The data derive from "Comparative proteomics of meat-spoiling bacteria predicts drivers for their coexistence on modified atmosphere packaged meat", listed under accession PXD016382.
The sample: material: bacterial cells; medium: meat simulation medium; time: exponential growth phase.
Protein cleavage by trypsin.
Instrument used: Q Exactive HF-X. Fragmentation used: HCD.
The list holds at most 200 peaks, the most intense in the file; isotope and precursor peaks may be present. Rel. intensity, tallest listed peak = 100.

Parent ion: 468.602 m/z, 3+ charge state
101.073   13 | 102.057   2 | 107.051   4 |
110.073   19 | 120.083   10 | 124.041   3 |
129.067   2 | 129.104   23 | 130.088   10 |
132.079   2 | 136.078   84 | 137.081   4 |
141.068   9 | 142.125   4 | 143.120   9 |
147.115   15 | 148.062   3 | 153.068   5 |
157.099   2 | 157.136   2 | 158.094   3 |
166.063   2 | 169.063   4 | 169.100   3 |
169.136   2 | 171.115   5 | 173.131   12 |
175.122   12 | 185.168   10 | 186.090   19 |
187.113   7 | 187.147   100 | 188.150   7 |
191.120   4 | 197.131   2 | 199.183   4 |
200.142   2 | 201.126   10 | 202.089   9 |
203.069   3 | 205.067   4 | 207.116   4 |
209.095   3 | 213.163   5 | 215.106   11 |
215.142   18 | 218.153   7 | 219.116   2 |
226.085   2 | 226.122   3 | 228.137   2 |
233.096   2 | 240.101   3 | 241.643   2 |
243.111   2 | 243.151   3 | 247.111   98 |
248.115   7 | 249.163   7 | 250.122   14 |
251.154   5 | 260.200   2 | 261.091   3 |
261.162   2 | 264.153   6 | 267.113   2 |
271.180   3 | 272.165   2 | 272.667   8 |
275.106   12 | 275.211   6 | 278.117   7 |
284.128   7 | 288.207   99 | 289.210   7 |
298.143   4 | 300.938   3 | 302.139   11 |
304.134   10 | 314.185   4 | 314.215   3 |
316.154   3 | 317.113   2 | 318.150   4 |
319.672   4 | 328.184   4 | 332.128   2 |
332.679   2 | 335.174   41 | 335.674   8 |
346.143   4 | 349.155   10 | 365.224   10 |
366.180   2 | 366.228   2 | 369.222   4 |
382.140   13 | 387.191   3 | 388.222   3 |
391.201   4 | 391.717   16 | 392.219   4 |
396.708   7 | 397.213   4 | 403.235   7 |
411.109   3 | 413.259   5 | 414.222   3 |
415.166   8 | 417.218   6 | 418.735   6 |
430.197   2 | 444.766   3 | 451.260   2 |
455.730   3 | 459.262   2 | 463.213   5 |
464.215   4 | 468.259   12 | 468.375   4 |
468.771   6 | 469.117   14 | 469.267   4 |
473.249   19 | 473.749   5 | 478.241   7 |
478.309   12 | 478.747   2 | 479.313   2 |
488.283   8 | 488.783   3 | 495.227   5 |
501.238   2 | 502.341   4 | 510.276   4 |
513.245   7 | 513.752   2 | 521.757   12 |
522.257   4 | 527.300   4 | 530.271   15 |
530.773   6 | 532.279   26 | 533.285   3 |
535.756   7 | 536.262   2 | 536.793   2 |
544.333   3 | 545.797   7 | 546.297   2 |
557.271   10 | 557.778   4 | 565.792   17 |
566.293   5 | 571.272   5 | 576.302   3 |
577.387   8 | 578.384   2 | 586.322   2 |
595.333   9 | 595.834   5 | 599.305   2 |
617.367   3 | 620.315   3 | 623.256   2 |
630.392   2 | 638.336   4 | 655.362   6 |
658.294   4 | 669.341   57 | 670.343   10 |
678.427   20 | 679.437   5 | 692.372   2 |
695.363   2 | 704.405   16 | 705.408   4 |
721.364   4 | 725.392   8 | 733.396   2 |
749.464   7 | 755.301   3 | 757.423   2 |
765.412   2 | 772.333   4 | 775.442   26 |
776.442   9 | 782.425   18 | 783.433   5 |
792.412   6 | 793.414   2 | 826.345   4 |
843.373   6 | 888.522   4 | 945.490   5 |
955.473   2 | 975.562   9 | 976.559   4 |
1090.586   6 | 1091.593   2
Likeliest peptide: TIVDSLASDNIKK [99%]
Modified residues: none
Chemical formula: C60H106N16O22
Monoisotopic mass: 1402.7668 Da
Matched intensity: 19%
Cleavages seen: 10 of 12
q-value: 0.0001
Annotation: y1 147.12, y2 275.21, y4 502.34, y5 617.37, y6 704.41, y7 775.44, y7++ 388.22, y8 888.52, y8++ 444.77, y9 975.56, y9++ 488.28, y10 1090.59, y10++ 545.80, y11++ 595.33, b2 215.14, b3 314.22, y1-H2O 129.10, y1-NH3 130.09, y7-H2O 757.42, y10-H2O++ 536.79, y11-H2O++ 586.32, b2-H2O 197.13, a2 187.15, a2 iso1 188.15, y9++ iso1 488.78, y10++ iso1 546.30, y11++ iso1 595.83, y6 iso1 705.41, y7 iso1 776.44, y9 iso1 976.56, y10 iso1 1091.59
Probable second peptide in the scan: NKAVNQATVLFAK/3 at m/z 468.61, with y2 218.15, b2 243.15, b3 314.19, y3 365.22, b4 413.26, y4 478.31, b5 527.30, b6 655.36, y6 678.43, y7 749.46